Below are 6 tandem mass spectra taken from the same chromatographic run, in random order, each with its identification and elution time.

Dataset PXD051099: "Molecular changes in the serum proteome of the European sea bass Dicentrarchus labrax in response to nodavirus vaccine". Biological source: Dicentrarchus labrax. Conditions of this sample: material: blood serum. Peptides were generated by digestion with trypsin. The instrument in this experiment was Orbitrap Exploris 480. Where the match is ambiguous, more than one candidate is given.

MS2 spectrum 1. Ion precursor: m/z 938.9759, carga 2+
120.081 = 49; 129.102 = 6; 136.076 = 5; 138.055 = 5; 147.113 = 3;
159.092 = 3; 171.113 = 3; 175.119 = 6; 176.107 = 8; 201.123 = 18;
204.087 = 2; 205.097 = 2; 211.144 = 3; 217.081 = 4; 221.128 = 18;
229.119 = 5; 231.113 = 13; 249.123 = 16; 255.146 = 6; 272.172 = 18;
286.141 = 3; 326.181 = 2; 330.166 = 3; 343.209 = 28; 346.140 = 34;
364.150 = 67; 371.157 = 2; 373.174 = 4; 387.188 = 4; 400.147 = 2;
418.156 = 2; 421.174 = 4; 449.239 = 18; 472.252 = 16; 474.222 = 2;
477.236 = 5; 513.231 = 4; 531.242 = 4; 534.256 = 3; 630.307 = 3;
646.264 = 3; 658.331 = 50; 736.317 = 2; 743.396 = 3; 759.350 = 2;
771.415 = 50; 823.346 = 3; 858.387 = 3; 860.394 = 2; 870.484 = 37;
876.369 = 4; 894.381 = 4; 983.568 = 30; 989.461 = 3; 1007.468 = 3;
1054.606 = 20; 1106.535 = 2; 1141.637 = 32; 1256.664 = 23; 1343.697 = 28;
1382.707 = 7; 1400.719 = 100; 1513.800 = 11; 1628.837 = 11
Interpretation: FTDIGSDSALVIWEAPR
Match probability: 0.99
Peak annotations:
120.081 = 49 <imm F>; 129.102 = 6 <?>; 136.076 = 5 <?>; 138.055 = 5 <?>; 147.113 = 3 <?>;
159.092 = 3 <imm W>; 171.113 = 3 <internal IG>; 175.119 = 6 <y1+>; 176.107 = 8 <?>; 201.123 = 18 <internal DI-CO>;
204.087 = 2 <?>; 205.097 = 2 <?>; 211.144 = 3 <?>; 217.081 = 4 <internal TD>; 221.128 = 18 <a2+>;
229.119 = 5 <internal DI>; 231.113 = 13 <b2-H2O+>; 249.123 = 16 <b2+>; 255.146 = 6 <y2-NH3+>; 272.172 = 18 <y2+>;
286.141 = 3 <internal DIG>; 326.181 = 2 <y3-NH3+>; 330.166 = 3 <internal TDI>; 343.209 = 28 <y3+>; 346.140 = 34 <b3-H2O+>;
364.150 = 67 <b3+>; 371.157 = 2 <?>; 373.174 = 4 <internal DIGS>; 387.188 = 4 <internal TDIG>; 400.147 = 2 <?>;
418.156 = 2 <?>; 421.174 = 4 <?>; 449.239 = 18 <a4+>; 472.252 = 16 <y4+>; 474.222 = 2 <?>;
477.236 = 5 <b4+>; 513.231 = 4 <?>; 531.242 = 4 <?>; 534.256 = 3 <b5+>; 630.307 = 3 <?>;
646.264 = 3 <?>; 658.331 = 50 <y5+>; 736.317 = 2 <b7+>; 743.396 = 3 <?>; 759.350 = 2 <?>;
771.415 = 50 <y6+>; 823.346 = 3 <b8+>; 858.387 = 3 <?>; 860.394 = 2 <?>; 870.484 = 37 <y7+>;
876.369 = 4 <b9-H2O+>; 894.381 = 4 <b9+>; 983.568 = 30 <y8+>; 989.461 = 3 <b10-H2O+>; 1007.468 = 3 <b10+>;
1054.606 = 20 <y9+>; 1106.535 = 2 <b11+>; 1141.637 = 32 <y10+>; 1256.664 = 23 <y11+>; 1343.697 = 28 <y12+>;
1382.707 = 7 <y13-H2O+>; 1400.719 = 100 <y13+>; 1513.800 = 11 <y14+>; 1628.837 = 11 <y15+>
tR = 90.0 min

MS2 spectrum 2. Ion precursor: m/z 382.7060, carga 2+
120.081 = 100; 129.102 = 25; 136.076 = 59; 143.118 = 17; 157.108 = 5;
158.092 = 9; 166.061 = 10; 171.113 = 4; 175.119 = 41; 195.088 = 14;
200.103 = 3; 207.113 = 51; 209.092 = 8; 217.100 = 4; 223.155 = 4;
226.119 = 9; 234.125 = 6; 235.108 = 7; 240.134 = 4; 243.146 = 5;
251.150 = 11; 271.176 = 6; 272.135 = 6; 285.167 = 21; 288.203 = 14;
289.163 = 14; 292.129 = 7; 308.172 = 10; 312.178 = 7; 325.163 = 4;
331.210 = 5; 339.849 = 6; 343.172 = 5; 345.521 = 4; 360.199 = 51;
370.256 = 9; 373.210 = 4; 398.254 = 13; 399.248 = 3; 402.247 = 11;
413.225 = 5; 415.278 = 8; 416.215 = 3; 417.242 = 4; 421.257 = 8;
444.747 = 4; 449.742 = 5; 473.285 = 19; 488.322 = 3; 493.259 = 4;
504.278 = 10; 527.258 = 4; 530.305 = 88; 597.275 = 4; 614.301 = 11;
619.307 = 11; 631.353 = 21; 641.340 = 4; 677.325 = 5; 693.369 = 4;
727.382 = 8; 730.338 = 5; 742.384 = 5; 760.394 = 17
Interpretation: AYGAAVGR
Match probability: 0.99
Peak annotations:
120.081 = 100 <?>; 129.102 = 25 <?>; 136.076 = 59 <imm Y>; 143.118 = 17 <?>; 157.108 = 5 <y1-H2O+>;
158.092 = 9 <y1-NH3+>; 166.061 = 10 <?>; 171.113 = 4 <?>; 175.119 = 41 <y1+>; 195.088 = 14 <?>;
200.103 = 3 <internal GAA>; 207.113 = 51 <a2+>; 209.092 = 8 <?>; 217.100 = 4 <b2-H2O+>; 223.155 = 4 <?>;
226.119 = 9 <?>; 234.125 = 6 <?>; 235.108 = 7 <b2+>; 240.134 = 4 <?>; 243.146 = 5 <?>;
251.150 = 11 <?>; 271.176 = 6 <?>; 272.135 = 6 <?>; 285.167 = 21 <?>; 288.203 = 14 <?>;
289.163 = 14 <?>; 292.129 = 7 <b3+>; 308.172 = 10 <?>; 312.178 = 7 <?>; 325.163 = 4 <?>;
331.210 = 5 <y3+>; 339.849 = 6 <?>; 343.172 = 5 <?>; 345.521 = 4 <?>; 360.199 = 51 <?>;
370.256 = 9 <?>; 373.210 = 4 <?>; 398.254 = 13 <?>; 399.248 = 3 <?>; 402.247 = 11 <y4+>;
413.225 = 5 <?>; 415.278 = 8 <?>; 416.215 = 3 <?>; 417.242 = 4 <?>; 421.257 = 8 <?>;
444.747 = 4 <?>; 449.742 = 5 <?>; 473.285 = 19 <y5+>; 488.322 = 3 <?>; 493.259 = 4 <?>;
504.278 = 10 <?>; 527.258 = 4 <?>; 530.305 = 88 <y6+>; 597.275 = 4 <?>; 614.301 = 11 <?>;
619.307 = 11 <?>; 631.353 = 21 <?>; 641.340 = 4 <?>; 677.325 = 5 <?>; 693.369 = 4 <y7+>;
727.382 = 8 <?>; 730.338 = 5 <?>; 742.384 = 5 <?>; 760.394 = 17 <?>
Another precursor seems to contribute: IHGILSNTHR/3 at m/z 383.22, with b2+ 251.150; b3+ 308.172; y2+ 312.178; y3+ 413.225; b4+ 421.257; y5+ 614.301; y6+ 727.382
tR = 18.6 min

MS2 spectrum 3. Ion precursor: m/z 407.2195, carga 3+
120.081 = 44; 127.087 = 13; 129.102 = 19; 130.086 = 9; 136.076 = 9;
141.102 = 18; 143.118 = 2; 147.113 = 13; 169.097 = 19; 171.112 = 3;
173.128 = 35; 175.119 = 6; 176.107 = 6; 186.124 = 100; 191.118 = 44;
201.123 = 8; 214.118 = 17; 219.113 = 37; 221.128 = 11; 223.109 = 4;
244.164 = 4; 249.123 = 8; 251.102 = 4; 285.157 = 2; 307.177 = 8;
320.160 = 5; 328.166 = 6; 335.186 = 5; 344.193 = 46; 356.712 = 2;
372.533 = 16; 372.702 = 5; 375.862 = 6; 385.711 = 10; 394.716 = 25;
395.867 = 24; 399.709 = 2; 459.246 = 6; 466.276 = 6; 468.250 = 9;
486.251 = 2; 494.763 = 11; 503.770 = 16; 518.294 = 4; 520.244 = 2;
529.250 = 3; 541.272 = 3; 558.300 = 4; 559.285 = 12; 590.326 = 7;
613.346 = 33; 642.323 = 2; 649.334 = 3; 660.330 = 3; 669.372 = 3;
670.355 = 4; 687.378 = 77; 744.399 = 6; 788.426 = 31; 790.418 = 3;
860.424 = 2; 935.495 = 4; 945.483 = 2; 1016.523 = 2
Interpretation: NVAFTPTRGEK
Match probability: 0.99
Peak annotations:
120.081 = 44 <imm F>; 127.087 = 13 <?>; 129.102 = 19 <y1-H2O+>; 130.086 = 9 <y1-NH3+>; 136.076 = 9 <?>;
141.102 = 18 <?>; 143.118 = 2 <internal VA-CO>; 147.113 = 13 <y1+>; 169.097 = 19 <?>; 171.112 = 3 <internal VA>;
173.128 = 35 <?>; 175.119 = 6 <?>; 176.107 = 6 <?>; 186.124 = 100 <a2+>; 191.118 = 44 <internal AF-CO>;
201.123 = 8 <?>; 214.118 = 17 <b2+>; 219.113 = 37 <internal AF>; 221.128 = 11 <internal FT-CO>; 223.109 = 4 <?>;
244.164 = 4 <?>; 249.123 = 8 <internal FT>; 251.102 = 4 <?>; 285.157 = 2 <b3+>; 307.177 = 8 <?>;
320.160 = 5 <internal AFT>; 328.166 = 6 <?>; 335.186 = 5 <y6-H2O++>; 344.193 = 46 <y6++>; 356.712 = 2 <?>;
372.533 = 16 <?>; 372.702 = 5 <?>; 375.862 = 6 <?>; 385.711 = 10 <y7-H2O++>; 394.716 = 25 <y7++>;
395.867 = 24 <?>; 399.709 = 2 <?>; 459.246 = 6 <y8-H2O++>; 466.276 = 6 <?>; 468.250 = 9 <y8++>;
486.251 = 2 <?>; 494.763 = 11 <y9-H2O++>; 503.770 = 16 <y9++>; 518.294 = 4 <?>; 520.244 = 2 <?>;
529.250 = 3 <?>; 541.272 = 3 <internal PTRGE>; 558.300 = 4 <?>; 559.285 = 12 <?>; 590.326 = 7 <y5+>;
613.346 = 33 <?>; 642.323 = 2 <?>; 649.334 = 3 <?>; 660.330 = 3 <?>; 669.372 = 3 <y6-H2O+>;
670.355 = 4 <y6-NH3+>; 687.378 = 77 <y6+>; 744.399 = 6 <?>; 788.426 = 31 <y7+>; 790.418 = 3 <?>;
860.424 = 2 <?>; 935.495 = 4 <y8+>; 945.483 = 2 <?>; 1016.523 = 2 <?>
tR = 22.0 min

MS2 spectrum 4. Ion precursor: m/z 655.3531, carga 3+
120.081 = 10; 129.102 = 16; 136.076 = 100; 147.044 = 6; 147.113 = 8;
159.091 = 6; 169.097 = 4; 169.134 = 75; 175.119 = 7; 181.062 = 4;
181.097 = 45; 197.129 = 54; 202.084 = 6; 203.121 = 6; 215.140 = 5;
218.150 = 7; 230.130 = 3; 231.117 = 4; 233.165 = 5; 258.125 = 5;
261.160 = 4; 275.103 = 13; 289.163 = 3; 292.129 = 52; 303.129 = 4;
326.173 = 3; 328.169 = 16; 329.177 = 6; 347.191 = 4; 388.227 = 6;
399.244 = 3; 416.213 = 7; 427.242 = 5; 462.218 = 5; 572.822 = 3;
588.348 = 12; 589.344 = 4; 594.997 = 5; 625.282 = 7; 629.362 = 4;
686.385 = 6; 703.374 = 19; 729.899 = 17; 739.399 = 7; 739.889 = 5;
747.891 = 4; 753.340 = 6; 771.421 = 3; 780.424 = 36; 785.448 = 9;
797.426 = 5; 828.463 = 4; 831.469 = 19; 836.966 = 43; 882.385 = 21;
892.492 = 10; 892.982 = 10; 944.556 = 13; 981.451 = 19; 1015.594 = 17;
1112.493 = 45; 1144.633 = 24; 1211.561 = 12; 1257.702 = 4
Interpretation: YQITSNIEALKDSIVNR
Match probability: 0.99
Peak annotations:
120.081 = 10 <?>; 129.102 = 16 <?>; 136.076 = 100 <imm Y>; 147.044 = 6 <?>; 147.113 = 8 <?>;
159.091 = 6 <?>; 169.097 = 4 <?>; 169.134 = 75 <?>; 175.119 = 7 <y1+>; 181.062 = 4 <?>;
181.097 = 45 <?>; 197.129 = 54 <internal IT-H2O>; 202.084 = 6 <internal SN>; 203.121 = 6 <?>; 215.140 = 5 <internal IT>;
218.150 = 7 <?>; 230.130 = 3 <?>; 231.117 = 4 <?>; 233.165 = 5 <?>; 258.125 = 5 <?>;
261.160 = 4 <?>; 275.103 = 13 <b2-NH3+>; 289.163 = 3 <y2+>; 292.129 = 52 <b2+>; 303.129 = 4 <internal TSN>;
326.173 = 3 <?>; 328.169 = 16 <?>; 329.177 = 6 <?>; 347.191 = 4 <?>; 388.227 = 6 <y3+>;
399.244 = 3 <?>; 416.213 = 7 <internal ITSN>; 427.242 = 5 <?>; 462.218 = 5 <?>; 572.822 = 3 <y10++>;
588.348 = 12 <y5+>; 589.344 = 4 <?>; 594.997 = 5 <?>; 625.282 = 7 <?>; 629.362 = 4 <y11++>;
686.385 = 6 <y12++>; 703.374 = 19 <y6+>; 729.899 = 17 <y13++>; 739.399 = 7 <?>; 739.889 = 5 <?>;
747.891 = 4 <?>; 753.340 = 6 <?>; 771.421 = 3 <y14-H2O++>; 780.424 = 36 <y14++>; 785.448 = 9 <?>;
797.426 = 5 <?>; 828.463 = 4 <?>; 831.469 = 19 <y7+>; 836.966 = 43 <y15++>; 882.385 = 21 <?>;
892.492 = 10 <y16-NH3++>; 892.982 = 10 <?>; 944.556 = 13 <y8+>; 981.451 = 19 <?>; 1015.594 = 17 <y9+>;
1112.493 = 45 <?>; 1144.633 = 24 <y10+>; 1211.561 = 12 <?>; 1257.702 = 4 <?>
tR = 73.5 min

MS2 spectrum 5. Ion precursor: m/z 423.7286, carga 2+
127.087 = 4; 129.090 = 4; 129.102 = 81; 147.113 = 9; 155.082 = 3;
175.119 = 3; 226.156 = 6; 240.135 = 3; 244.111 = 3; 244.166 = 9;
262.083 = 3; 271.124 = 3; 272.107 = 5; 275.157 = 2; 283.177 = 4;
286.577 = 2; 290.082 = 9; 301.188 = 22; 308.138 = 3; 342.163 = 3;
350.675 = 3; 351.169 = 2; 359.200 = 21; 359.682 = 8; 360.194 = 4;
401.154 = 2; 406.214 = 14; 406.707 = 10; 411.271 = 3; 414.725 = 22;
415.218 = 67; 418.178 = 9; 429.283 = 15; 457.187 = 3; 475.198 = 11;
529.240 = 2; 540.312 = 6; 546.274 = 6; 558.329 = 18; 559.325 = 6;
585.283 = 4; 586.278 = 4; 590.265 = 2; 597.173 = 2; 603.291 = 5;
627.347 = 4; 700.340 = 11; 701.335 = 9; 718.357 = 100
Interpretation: KC[Carbamidomethyl]EKGPK
Match probability: 0.99
Peak annotations:
127.087 = 4 <internal GP-CO>; 129.090 = 4 <?>; 129.102 = 81 <y1-H2O+>; 147.113 = 9 <y1+>; 155.082 = 3 <internal GP>;
175.119 = 3 <?>; 226.156 = 6 <y2-H2O+>; 240.135 = 3 <?>; 244.111 = 3 <?>; 244.166 = 9 <y2+>;
262.083 = 3 <?>; 271.124 = 3 <b2-H2O+>; 272.107 = 5 <b2-NH3+>; 275.157 = 2 <?>; 283.177 = 4 <y3-H2O+>;
286.577 = 2 <?>; 290.082 = 9 <internal C[Carbamidomethyl]E>; 301.188 = 22 <y3+>; 308.138 = 3 <?>; 342.163 = 3 <b6-NH3++>;
350.675 = 3 <b6++>; 351.169 = 2 <y6-NH3++>; 359.200 = 21 <?>; 359.682 = 8 <y6++>; 360.194 = 4 <?>;
401.154 = 2 <b3-NH3+>; 406.214 = 14 <?>; 406.707 = 10 <?>; 411.271 = 3 <y4-H2O+>; 414.725 = 22 <parent-H2O++>;
415.218 = 67 <parent-NH3++>; 418.178 = 9 <b3+>; 429.283 = 15 <y4+>; 457.187 = 3 <?>; 475.198 = 11 <internal C[Carbamidomethyl]EKG>;
529.240 = 2 <b4-NH3+>; 540.312 = 6 <y5-H2O+>; 546.274 = 6 <b4+>; 558.329 = 18 <y5+>; 559.325 = 6 <?>;
585.283 = 4 <b5-H2O+>; 586.278 = 4 <?>; 590.265 = 2 <?>; 597.173 = 2 <?>; 603.291 = 5 <b5+>;
627.347 = 4 <?>; 700.340 = 11 <b6+>; 701.335 = 9 <y6-NH3+>; 718.357 = 100 <y6+>
tR = 12.1 min

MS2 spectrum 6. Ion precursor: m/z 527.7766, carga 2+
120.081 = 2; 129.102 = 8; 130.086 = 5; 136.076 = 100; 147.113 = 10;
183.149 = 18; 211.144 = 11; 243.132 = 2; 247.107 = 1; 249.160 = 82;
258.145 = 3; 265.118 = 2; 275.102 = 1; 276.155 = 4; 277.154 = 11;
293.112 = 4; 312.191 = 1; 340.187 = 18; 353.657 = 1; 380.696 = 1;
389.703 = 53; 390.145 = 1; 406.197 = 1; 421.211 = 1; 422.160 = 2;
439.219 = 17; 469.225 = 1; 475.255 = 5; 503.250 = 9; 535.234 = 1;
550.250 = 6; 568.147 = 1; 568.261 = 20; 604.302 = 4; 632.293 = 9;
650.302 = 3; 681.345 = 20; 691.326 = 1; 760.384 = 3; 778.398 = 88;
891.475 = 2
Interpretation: YLPLEYEK
Match probability: 0.99
Peak annotations:
120.081 = 2 <?>; 129.102 = 8 <y1-H2O+>; 130.086 = 5 <y1-NH3+>; 136.076 = 100 <imm Y>; 147.113 = 10 <y1+>;
183.149 = 18 <internal LP-CO>; 211.144 = 11 <internal LP>; 243.132 = 2 <internal LE>; 247.107 = 1 <?>; 249.160 = 82 <a2+>;
258.145 = 3 <y2-H2O+>; 265.118 = 2 <internal EY-CO>; 275.102 = 1 <internal EY-H2O>; 276.155 = 4 <y2+>; 277.154 = 11 <b2+>;
293.112 = 4 <internal EY>; 312.191 = 1 <?>; 340.187 = 18 <internal PLE>; 353.657 = 1 <?>; 380.696 = 1 <y6-H2O++>;
389.703 = 53 <y6++>; 390.145 = 1 <?>; 406.197 = 1 <internal LEY>; 421.211 = 1 <y3-H2O+>; 422.160 = 2 <?>;
439.219 = 17 <y3+>; 469.225 = 1 <?>; 475.255 = 5 <?>; 503.250 = 9 <internal PLEY>; 535.234 = 1 <?>;
550.250 = 6 <y4-H2O+>; 568.147 = 1 <?>; 568.261 = 20 <y4+>; 604.302 = 4 <?>; 632.293 = 9 <internal PLEYE>;
650.302 = 3 <?>; 681.345 = 20 <y5+>; 691.326 = 1 <?>; 760.384 = 3 <y6-H2O+>; 778.398 = 88 <y6+>;
891.475 = 2 <y7+>
tR = 48.1 min